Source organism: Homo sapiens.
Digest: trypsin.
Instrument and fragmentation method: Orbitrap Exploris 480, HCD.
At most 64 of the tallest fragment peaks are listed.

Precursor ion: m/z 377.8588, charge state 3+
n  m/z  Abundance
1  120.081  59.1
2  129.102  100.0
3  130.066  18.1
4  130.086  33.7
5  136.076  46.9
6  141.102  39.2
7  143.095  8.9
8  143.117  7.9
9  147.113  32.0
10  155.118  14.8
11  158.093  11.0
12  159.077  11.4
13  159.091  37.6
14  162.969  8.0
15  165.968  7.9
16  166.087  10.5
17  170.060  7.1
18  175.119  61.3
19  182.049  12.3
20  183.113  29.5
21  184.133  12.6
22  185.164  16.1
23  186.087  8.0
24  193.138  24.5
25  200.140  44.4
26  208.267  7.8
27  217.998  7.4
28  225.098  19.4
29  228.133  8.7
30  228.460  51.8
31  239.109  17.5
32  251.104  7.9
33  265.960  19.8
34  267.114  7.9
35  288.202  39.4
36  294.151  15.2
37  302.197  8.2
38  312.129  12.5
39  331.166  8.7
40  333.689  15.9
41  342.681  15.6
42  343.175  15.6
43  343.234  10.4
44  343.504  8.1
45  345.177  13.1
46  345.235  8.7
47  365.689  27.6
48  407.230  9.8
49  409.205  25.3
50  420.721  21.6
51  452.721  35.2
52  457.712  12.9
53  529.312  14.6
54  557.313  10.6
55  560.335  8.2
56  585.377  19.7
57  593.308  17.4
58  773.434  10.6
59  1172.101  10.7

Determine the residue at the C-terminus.
Lysine, i.e. K.

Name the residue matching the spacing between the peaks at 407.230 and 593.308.
Between the peaks lies a gap of 186.078, matching tryptophan (W), for which the residue mass is 186.079.

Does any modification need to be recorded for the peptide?
Yes - oxidation on M8.

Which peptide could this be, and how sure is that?
NLSSHWLM[Oxidation]K (confident)

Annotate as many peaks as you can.
129.102 y1-H2O
130.086 y1-NH3
147.113 y1
159.091 imm(W)
200.140 a2
228.133 b2
294.151 y2
312.129 int(SSH)
333.689 y5-CH4SO²⁺
343.234 y3-CH4SO
365.689 y5²⁺
407.230 y3
409.205 y6²⁺
420.721 y7-CH4SO²⁺
452.721 y7²⁺
529.312 y4-CH4SO
593.308 y4

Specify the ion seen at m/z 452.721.
What appears at m/z 452.721 is y7²⁺, namely the last 7 residues (SSHWLMK), charge 2+.

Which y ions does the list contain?
y1, y2, y3, y4, y5, y6 and y7.

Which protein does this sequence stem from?
Thymocyte nuclear protein 1 (THYN1, Q9P016), residues 52 to 60.